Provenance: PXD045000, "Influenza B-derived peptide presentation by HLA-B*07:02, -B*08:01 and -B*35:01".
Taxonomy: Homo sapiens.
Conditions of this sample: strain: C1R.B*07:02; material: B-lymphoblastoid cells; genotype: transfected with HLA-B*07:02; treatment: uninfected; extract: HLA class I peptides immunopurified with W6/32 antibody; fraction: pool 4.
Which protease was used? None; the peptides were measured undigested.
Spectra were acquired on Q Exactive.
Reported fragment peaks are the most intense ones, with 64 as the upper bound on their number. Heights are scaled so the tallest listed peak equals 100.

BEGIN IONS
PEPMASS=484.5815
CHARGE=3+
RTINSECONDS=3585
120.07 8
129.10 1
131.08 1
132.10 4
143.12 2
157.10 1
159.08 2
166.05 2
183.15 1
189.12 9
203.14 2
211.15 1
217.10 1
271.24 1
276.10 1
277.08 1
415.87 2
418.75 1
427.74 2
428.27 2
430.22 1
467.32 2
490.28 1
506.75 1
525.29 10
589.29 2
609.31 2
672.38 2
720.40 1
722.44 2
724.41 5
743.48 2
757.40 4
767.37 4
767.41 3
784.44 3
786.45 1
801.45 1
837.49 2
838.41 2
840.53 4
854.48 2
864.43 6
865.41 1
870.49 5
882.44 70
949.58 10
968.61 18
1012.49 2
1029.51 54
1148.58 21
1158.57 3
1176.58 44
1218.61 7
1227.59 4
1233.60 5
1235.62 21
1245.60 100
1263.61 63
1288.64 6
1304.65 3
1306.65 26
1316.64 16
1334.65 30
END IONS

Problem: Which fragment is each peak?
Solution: 189.12 = y2 +AV, 525.29 = b4, 767.41 = b6 +LE, 882.44 = b7 +D, 1029.51 = b8 +F, 1176.58 = b9 +F, 1263.61 = b10 +S, 1334.65 = b11 +A, 864.43 = b7-H2O, 865.41 = b7-NH3, 1012.49 = b8-NH3, 506.75 = b8-NH3++, 1158.57 = b9-H2O, 1245.60 = b10-H2O, 1316.64 = b11-H2O, 1148.58 = a9, 1235.62 = a10, 1306.65 = a11, 131.08 = SA-CO internal, 159.08 = SA internal

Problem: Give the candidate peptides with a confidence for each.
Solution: RPRDLEDFFSAV
Conf.: 99%
Next best: none